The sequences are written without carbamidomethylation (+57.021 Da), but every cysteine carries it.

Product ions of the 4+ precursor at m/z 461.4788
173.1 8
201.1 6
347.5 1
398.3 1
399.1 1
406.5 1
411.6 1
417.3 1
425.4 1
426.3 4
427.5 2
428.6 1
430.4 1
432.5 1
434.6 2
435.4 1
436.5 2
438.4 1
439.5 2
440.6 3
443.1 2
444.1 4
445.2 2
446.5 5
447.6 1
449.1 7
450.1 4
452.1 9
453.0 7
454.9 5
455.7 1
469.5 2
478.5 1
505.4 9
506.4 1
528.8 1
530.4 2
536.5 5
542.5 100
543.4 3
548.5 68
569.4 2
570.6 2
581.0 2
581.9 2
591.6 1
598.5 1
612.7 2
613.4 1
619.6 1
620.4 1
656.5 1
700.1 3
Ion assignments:
- 173.1: a2
- 201.1: b2
- 505.4: y8^2 or y13^3
- 542.5: b10^2 or y14-18^3
- 548.5: y14^3
- 700.1: y12^2
Candidates:
1) TVEDSSSQIHVNKENR [99%]
Molecular formula: C74H123N25O30
Monoisotopic mass: 1841.8868 Da
Precursor mass error: -0.4 ppm
Bond coverage: 2 of 15
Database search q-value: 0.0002
Measured neutral mass: 1841.886 Da
Order not shown by the fragments: T1-V2, E3-D4, S5-R16

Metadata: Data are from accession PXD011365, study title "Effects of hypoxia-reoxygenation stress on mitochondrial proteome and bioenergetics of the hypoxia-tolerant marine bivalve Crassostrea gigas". The analysed material came from Magallana gigas. Recorded for this sample: material: gill mitochondria; extract: phosphoprotein-enriched mitochondrial proteins. Protein digestion was performed with trypsin. The technique used to fragment the peptides was CID. Low-resolution MS/MS; allow 0.5 m/z on fragment masses.